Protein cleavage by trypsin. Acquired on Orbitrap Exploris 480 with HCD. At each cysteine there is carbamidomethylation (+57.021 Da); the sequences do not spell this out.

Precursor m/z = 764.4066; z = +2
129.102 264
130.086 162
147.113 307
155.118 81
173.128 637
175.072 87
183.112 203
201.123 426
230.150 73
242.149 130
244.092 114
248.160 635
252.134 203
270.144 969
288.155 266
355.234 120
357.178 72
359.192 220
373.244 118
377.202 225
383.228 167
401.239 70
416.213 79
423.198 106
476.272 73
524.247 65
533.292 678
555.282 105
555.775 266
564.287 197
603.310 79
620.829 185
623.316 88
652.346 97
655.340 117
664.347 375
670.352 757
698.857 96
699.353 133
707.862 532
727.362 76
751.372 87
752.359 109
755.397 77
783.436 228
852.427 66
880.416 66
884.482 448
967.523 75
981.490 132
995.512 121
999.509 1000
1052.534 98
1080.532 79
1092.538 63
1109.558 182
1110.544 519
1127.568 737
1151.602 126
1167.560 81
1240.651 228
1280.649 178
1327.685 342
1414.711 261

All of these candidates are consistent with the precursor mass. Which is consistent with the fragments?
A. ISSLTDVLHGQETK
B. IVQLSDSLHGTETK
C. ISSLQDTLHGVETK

(C)
Tally of matched b and y ions: 17 for A, 7 for B and 24 for C.

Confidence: secure, 99%
Annotated peaks: {"y1-H2O+": 129.10, "y1-NH3+": 130.09, "y1+": 147.11, "a2+": 173.13, "internal SS": 175.07, "b2-H2O+": 183.11, "b2+": 201.12, "y2-H2O+": 230.15, "internal LQ": 242.15, "internal QD": 244.09, "y2+": 248.16, "b3-H2O+": 270.14, "b3+": 288.16, "internal LQD": 357.18, "y3-H2O+": 359.19, "a4+": 373.24, "y3+": 377.20, "b4-H2O+": 383.23, "b4+": 401.24, "internal SSLQ": 416.21, "internal HGVE": 423.20, "y4+": 476.27, "y5+": 533.29, "y10-H2O++": 555.28, "y10-NH3++": 555.78, "y10++": 564.29, "y11++": 620.83, "y6-H2O+": 652.35, "y12-H2O++": 655.34, "y12++": 664.35, "y6+": 670.35, "y13-H2O++": 698.86, "y13-NH3++": 699.35, "y13++": 707.86, "b7-H2O+": 727.36, "p-H2O++": 755.40, "y7+": 783.44, "y8+": 884.48, "a9+": 967.52, "y9-H2O+": 981.49, "b9+": 995.51, "y9+": 999.51, "b10+": 1052.53, "y10-H2O+": 1109.56, "y10-NH3+": 1110.54, "y10+": 1127.57, "b11+": 1151.60, "y11+": 1240.65, "b12+": 1280.65, "y12+": 1327.69, "y13+": 1414.71}